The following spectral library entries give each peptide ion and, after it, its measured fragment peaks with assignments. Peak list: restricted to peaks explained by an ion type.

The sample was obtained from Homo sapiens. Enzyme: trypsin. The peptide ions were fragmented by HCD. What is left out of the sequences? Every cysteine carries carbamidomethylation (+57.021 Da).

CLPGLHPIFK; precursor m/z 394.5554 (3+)
- (84.0813,18) immonium K-NH3
- (86.0969,27) immonium L/I
- (110.0716,31) immonium H
- (120.0810,25) immonium F
- (129.1023,21) y1-H2O
- (130.0864,13) y1-NH3
- (133.0430,19) a1
- (147.1128,19) y1
- (155.0814,15) int PG
- (183.1489,7) int LP-CO
- (211.1441,7) int LP
- (246.1269,100) a2
- (252.6620,6) y4^2
- (274.1223,8) b2
- (294.1826,34) y2
- (405.2239,16) int PGLH
- (454.7711,22) y8^2
- (504.3185,23) y4
- (615.3616,5) int PGLHPI
- (811.4850,9) y7
Conf.: firm, 99%

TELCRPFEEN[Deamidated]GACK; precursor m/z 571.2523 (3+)
- (102.0552,18) immonium E
- (120.0810,13) immonium F
- (129.1022,43) y1-H2O
- (130.0864,26) y1-NH3
- (133.0430,20) immonium C(cam)
- (147.1125,27) y1
- (203.1027,97) a2
- (213.0865,9) b2-H2O
- (231.0975,55) b2
- (307.1436,36) y2
- (344.1791,5) b3
- (378.1803,9) y3
- (430.2208,11) int LCR
- (435.2015,31) y4
- (550.2279,20) y5
- (684.7863,50) y11^2
- (741.3283,100) y12^2
- (796.8386,5) y13-H2O^2
- (805.8477,17) y13^2
- (1052.4346,10) y9
Conf.: firm, 99%

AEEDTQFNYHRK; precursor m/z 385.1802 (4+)
- (101.0713,14) immonium Q
- (102.0552,35) immonium E
- (110.0714,45) immonium H
- (120.0809,100) immonium F
- (129.1022,32) y1-H2O
- (130.0863,20) y1-NH3
- (136.0756,34) immonium Y
- (147.1126,21) y1
- (173.0920,60) a2
- (201.0868,64) b2
- (262.1180,13) int FN
- (302.1710,16) y4^2
- (303.2139,19) y2
- (330.1285,12) b3
- (350.6799,16) y5-NH3^2
- (359.1929,28) y5^2
- (432.7272,51) y6^2
- (440.2723,42) y3
- (445.1559,10) b4
- (488.2437,69) y7-NH3^2
- (603.3358,39) y4
- (700.3546,10) y5-NH3
- (717.3797,25) y5
Conf.: firm, 99%

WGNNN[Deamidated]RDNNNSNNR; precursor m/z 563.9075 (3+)
- (159.0918,100) immonium W
- (175.1190,11) y1
- (244.1082,7) b2
- (272.1354,5) y2-NH3
- (289.1617,23) y2
- (403.2051,7) y3
- (490.2367,16) y4
- (552.2502,9) y9^2
- (587.2550,5) y5-NH3
- (604.2785,9) y5
- (609.7642,9) y10^2
- (658.2729,5) y11-NH3^2
- (666.7917,7) y11^2
- (715.2955,5) y12-NH3^2
- (718.3237,6) y6
- (723.8085,11) y12^2
- (743.8049,13) y13-NH3^2
- (752.3182,45) y13^2
- (752.8162,50) y13^2 M+1
- (832.3653,7) y7
- (947.3912,5) y8
Conf.: good, 95%